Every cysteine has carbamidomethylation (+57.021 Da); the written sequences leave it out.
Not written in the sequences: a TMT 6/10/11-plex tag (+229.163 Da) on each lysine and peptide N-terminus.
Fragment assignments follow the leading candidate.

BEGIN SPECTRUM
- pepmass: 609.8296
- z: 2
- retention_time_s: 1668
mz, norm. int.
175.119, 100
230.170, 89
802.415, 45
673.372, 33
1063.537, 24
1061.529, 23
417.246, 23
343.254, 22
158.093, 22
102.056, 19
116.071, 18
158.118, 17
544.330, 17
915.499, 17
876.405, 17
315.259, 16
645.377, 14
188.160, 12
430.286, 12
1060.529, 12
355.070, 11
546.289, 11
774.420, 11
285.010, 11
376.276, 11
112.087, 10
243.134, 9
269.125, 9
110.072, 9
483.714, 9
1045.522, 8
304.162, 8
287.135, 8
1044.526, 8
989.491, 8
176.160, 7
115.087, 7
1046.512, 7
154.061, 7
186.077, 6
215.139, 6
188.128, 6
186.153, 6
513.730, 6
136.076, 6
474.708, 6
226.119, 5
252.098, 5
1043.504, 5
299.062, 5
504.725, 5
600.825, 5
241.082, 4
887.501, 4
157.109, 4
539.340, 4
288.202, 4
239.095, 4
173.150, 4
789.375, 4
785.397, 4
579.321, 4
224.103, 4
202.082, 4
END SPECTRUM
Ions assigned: 102.056 is imm. E; 112.087 is imm. R-NH3; 157.109 is y1-H2O; 158.093 is y1-NH3; 175.119 is y1; 202.082 is int(SN); 215.139 is int(EL-CO); 230.170 is whole tag; 243.134 is int(EL); 287.135 is y2-NH3; 304.162 is y2; 315.259 is a1; 343.254 is b1; 417.246 is y3; 430.286 is b2; 544.330 is b3; 546.289 is y4; 600.825 is parent-H2O++; 645.377 is a4; 673.372 is b4; 774.420 is a5; 789.375 is y6; 802.415 is b5; 876.405 is y7; 887.501 is a6; 915.499 is b6
First choice: LSNEELER
Confidence: 99%
Modifications: only the fixed ones | Molecular formula: C48[13C]4H88N13[15N]O19 | Calculated monoisotopic mass: 1217.6455 Da | Cleavages seen: 7 of 7 | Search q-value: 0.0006 | Protein's organism: Mus musculus | Neutral mass: 1217.645 Da | Residues the ladder does not order: none

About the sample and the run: The biological material was derived from Mus musculus. Sample details: strain: C57BL/6 background; material: tibialis anterior muscle; health: mixed: healthy and Duchenne muscular dystrophy models; time: 80 weeks of age; multiplexed genotypes: wild type, mdx, mdx52 (3 mice each); fraction: IEF fraction 34. The protease here was trypsin. Which instrument and fragmentation? Q Exactive and HCD.